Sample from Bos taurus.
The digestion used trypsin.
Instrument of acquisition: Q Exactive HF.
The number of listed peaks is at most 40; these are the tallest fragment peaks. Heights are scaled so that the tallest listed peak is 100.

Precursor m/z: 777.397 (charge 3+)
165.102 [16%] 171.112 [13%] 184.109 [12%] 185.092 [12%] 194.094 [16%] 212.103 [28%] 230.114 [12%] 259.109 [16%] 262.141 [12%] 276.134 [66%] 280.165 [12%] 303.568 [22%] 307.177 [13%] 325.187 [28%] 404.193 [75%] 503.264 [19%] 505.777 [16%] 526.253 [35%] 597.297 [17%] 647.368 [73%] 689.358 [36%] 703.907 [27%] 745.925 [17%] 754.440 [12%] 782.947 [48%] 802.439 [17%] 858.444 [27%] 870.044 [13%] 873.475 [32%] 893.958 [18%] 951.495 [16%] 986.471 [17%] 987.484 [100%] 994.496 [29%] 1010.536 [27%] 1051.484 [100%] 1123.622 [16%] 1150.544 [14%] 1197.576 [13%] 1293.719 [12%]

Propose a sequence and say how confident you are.
QTISNAC[Trioxidation]GTIGLIHAIANNKDK, 90%

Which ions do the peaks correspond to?
262.141 is y2 | 689.358 is y6 | 802.439 is y7 | 873.475 is y8 | 1010.536 is y9 | 505.777 is y9++ | 1123.622 is y10 | 1293.719 is y12 | 647.368 is y12++ | 703.907 is y13++ | 754.440 is y14++ | 782.947 is y15++ | 858.444 is y16++ | 893.958 is y17++ | 994.496 is y19++ | 230.114 is b2 | 745.925 is y14-NH3++ | 212.103 is b2-H2O | 325.187 is b3-H2O | 526.253 is b5-H2O | 597.297 is b6-H2O | 171.112 is internal IG

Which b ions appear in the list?
b2.